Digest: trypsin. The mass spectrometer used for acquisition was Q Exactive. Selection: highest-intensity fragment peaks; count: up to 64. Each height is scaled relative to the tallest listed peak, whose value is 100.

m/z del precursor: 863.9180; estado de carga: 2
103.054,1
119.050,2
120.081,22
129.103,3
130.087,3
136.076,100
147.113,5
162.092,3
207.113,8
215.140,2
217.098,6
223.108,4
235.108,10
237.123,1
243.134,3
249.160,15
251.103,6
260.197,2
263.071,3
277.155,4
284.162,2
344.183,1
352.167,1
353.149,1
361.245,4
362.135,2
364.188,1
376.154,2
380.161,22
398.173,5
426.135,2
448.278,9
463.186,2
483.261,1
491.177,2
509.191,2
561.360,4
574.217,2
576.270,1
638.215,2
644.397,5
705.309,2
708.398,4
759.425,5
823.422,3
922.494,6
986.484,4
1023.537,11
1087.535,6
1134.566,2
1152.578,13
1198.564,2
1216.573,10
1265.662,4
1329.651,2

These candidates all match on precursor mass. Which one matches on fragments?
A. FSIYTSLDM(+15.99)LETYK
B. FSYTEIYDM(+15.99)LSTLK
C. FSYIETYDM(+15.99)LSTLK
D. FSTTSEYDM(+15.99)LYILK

Select C (FSYIETYDM(+15.99)LSTLK). b and y ions matched to peaks: 3 for A, 11 for B, 13 for C and 3 for D.

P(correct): 0.99
Labelled peaks: 120.081 (F immonium); 129.103 (y1-18); 130.087 (y1-17); 136.076 (Y immonium); 147.113 (y1); 207.113 (a2); 215.140 (int(TL)); 217.098 (b2-18); 223.108 (int(SY-28)); 235.108 (b2); 243.134 (int(IE)); 249.160 (int(YI-28)); 251.103 (int(SY)); 260.197 (y2); 263.071 (int(DM(+15.99))); 277.155 (int(YI)); 344.183 (int(IET)); 361.245 (y3); 364.188 (int(SYI)); 376.154 (int(DM(+15.99)L)); 380.161 (b3-18); 398.173 (b3); 426.135 (int(YDM(+15.99))); 448.278 (y4); 463.186 (int(DM(+15.99)LS)); 509.191 (int(ETYD)); 561.360 (y5); 644.397 (y6-64); 708.398 (y6); 759.425 (y7-64); 823.422 (y7); 922.494 (y8-64); 986.484 (y8); 1023.537 (y9-64); 1087.535 (y9); 1152.578 (y10-64); 1198.564 (y10-18); 1216.573 (y10); 1265.662 (y11-64); 1329.651 (y11)